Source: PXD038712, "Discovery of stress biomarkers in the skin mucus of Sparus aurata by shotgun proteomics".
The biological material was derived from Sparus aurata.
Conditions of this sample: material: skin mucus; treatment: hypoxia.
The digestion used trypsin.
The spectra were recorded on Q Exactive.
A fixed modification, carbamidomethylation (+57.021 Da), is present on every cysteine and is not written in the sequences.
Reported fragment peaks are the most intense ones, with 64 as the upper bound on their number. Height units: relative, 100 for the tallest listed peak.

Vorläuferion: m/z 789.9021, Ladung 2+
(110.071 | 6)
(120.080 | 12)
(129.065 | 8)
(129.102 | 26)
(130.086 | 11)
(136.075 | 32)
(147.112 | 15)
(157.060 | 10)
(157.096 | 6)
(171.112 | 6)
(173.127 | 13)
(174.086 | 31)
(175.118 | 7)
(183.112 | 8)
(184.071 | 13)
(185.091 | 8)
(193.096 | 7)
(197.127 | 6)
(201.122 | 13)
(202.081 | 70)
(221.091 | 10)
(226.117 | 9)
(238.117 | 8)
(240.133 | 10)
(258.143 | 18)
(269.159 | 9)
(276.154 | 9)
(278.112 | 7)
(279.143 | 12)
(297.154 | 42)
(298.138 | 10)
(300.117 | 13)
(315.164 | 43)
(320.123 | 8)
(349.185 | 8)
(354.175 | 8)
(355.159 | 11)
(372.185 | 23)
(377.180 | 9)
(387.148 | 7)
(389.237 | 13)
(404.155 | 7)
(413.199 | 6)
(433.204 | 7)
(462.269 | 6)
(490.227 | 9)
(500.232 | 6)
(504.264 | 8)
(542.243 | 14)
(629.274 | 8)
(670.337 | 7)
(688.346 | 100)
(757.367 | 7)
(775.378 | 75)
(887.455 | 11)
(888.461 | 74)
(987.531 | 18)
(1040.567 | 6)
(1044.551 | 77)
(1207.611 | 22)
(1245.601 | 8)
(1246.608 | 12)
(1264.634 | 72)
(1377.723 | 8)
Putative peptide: NSIGYGVLSPSDLEK 0.99
Mods: none; Chemical formula: C69H111N17O25; Precursor mass error: -2.6 ppm; Share of listed intensity explained: 83%; Bond coverage: 12 of 14; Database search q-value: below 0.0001; Stretches of unproven order: N1-S2, P10-S11
Explained peaks:
(110.071 | 6) [?]
(120.080 | 12) [?]
(129.065 | 8) [?]
(129.102 | 26) [y1-H2O]
(130.086 | 11) [y1-NH3]
(136.075 | 32) [Y immonium]
(147.112 | 15) [y1]
(157.060 | 10) [?]
(157.096 | 6) [internal-GV]
(171.112 | 6) [internal-IG]
(173.127 | 13) [internal-SI-CO]
(174.086 | 31) [a2]
(175.118 | 7) [?]
(183.112 | 8) [internal-SI-H2O]
(184.071 | 13) [b2-H2O]
(185.091 | 8) [internal-SP]
(193.096 | 7) [internal-GY-CO]
(197.127 | 6) [?]
(201.122 | 13) [internal-SI]
(202.081 | 70) [b2]
(221.091 | 10) [internal-GY]
(226.117 | 9) [?]
(238.117 | 8) [?]
(240.133 | 10) [?]
(258.143 | 18) [y2-H2O]
(269.159 | 9) [?]
(276.154 | 9) [y2]
(278.112 | 7) [internal-GYG]
(279.143 | 12) [?]
(297.154 | 42) [b3-H2O]
(298.138 | 10) [b3-NH3]
(300.117 | 13) [internal-PSD]
(315.164 | 43) [b3]
(320.123 | 8) [?]
(349.185 | 8) [?]
(354.175 | 8) [b4-H2O]
(355.159 | 11) [b4-NH3]
(372.185 | 23) [b4]
(377.180 | 9) [internal-GYGV]
(387.148 | 7) [internal-SPSD]
(389.237 | 13) [y3]
(404.155 | 7) [?]
(413.199 | 6) [internal-PSDL]
(433.204 | 7) [?]
(462.269 | 6) [?]
(490.227 | 9) [?]
(500.232 | 6) [?]
(504.264 | 8) [y4]
(542.243 | 14) [internal-PSDLE]
(629.274 | 8) [?]
(670.337 | 7) [y6-H2O]
(688.346 | 100) [y6]
(757.367 | 7) [y7-H2O]
(775.378 | 75) [y7]
(887.455 | 11) [?]
(888.461 | 74) [y8]
(987.531 | 18) [y9]
(1040.567 | 6) [?]
(1044.551 | 77) [y10]
(1207.611 | 22) [y11]
(1245.601 | 8) [?]
(1246.608 | 12) [?]
(1264.634 | 72) [y12]
(1377.723 | 8) [y13]